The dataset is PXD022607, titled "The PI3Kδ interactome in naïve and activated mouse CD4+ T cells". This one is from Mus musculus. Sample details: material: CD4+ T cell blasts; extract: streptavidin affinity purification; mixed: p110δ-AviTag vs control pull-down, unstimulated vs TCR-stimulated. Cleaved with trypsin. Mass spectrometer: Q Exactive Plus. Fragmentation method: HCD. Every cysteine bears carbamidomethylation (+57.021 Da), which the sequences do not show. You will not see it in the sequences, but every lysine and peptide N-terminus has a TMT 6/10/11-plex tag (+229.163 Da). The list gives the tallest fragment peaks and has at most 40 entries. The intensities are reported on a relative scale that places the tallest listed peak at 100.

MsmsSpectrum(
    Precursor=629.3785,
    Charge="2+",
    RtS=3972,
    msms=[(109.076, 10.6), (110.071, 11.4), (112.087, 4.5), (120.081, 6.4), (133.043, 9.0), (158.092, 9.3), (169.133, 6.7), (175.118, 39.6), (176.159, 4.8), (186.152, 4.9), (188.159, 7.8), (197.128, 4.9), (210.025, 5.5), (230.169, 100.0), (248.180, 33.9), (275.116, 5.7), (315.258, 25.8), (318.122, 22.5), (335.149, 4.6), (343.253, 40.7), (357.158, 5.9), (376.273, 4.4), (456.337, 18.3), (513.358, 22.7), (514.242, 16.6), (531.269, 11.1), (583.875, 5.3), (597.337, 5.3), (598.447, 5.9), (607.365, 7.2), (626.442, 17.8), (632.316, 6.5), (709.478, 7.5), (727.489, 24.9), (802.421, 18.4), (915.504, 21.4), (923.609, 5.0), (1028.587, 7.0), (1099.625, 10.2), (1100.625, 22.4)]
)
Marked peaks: y1 +R 175.12; y2 +C 335.15; y4 +PV 531.27; y5 +T 632.32; y7 +GI 802.42; y8 +L 915.50; b1 +L 343.25; b2 +L 456.34; b3 +G 513.36; b4 +I 626.44; b5 +T 727.49; b7 +PV 923.61; y1-NH3 158.09; y2-NH3 318.12; y4-NH3 514.24; b5-H2O 709.48; a1 315.26; a4 598.45; internal PV-CO 169.13; internal PV 197.13; internal PVC 357.16; imm. R-NH3 112.09; imm. C(cam) 133.04; tag ion 230.17
Likeliest peptide: LLGITPVCR
Est. probability: 0.99
Modified residues: only the fixed ones
Chemical formula: C53[13C]4H101N14[15N]O14S
Calculated monoisotopic mass: 1256.7478 Da
Precursor mass error: -4.2 ppm
Explained intensity: 75%
Cleavages seen: 7 of 8
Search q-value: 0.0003
Observed mass: 1256.742 Da